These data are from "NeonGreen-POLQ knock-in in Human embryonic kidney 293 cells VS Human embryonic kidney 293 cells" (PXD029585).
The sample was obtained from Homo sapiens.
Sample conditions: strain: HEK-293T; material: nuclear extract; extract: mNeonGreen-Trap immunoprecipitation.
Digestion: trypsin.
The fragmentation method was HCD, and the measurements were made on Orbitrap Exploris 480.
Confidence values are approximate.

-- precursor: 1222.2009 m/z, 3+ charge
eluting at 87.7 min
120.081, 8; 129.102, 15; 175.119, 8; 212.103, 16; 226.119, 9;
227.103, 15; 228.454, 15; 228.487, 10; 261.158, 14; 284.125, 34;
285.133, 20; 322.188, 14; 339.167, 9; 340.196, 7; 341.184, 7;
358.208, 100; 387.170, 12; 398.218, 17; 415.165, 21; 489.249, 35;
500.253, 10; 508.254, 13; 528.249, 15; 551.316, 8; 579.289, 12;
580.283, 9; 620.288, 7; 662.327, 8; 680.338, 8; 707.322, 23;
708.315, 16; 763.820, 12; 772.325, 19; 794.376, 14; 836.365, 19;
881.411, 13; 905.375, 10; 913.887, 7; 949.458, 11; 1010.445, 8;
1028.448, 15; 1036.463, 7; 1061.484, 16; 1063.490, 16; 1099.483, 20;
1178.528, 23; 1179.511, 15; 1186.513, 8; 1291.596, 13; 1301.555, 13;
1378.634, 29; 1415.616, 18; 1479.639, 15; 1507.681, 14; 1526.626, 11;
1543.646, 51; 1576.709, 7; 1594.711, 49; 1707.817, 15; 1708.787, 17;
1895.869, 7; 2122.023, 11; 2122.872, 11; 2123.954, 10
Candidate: ALHGEATNSM[Oxidation]ASDNQPEGMISESLDNLESMMPNK
Posterior probability: 99%
Formula: C147H238N42O59S4 | Calculated mass: 3663.5797 Da | Error: +0.3 ppm | Bonds covered: 26 of 33 | From protein: Double-stranded RNA-specific adenosine deaminase (ADAR, P55265) | Position in protein: 679-712 | Order not shown by the fragments: A1-H3, G4-E5, N14-Q15, P16-E17, M19-I20, N33-K34
Peak assignments: 358.208 y3, 1543.646 b15, 1594.711 y14, 489.249 y4, 284.125 internal-PEG, 1378.634 y12, 707.322 y6, 1178.528 y10, 415.165 internal-PEGM, 1099.483 b11, 836.365 y7, 772.325 b15++, 1063.490 y9, 1061.484 y19++, 212.103 internal-PN, 1028.448 b10, 227.103 internal-PE, 1479.639 b28++, 528.249 internal-PEGMI, 129.102 y1-H2O, 1507.681 y13, 261.158 y2, 322.188 b3, 794.376 b8, 881.411 b9, 508.254 b5, 1291.596 y11, 1301.555 b13, 579.289 b6, 763.820 b15-NH3++, 1526.626 b15-NH3, 949.458 y8, 905.375 b18-NH3++, 226.119 internal-QP, 1186.513 b12, 1010.445 b10-H2O, 662.327 b7-H2O, 680.338 b7, 620.288 y5, 1895.869 y17, 340.196 y3-H2O, 913.887 b18++, 341.184 y3-NH3, 1576.709 y14-H2O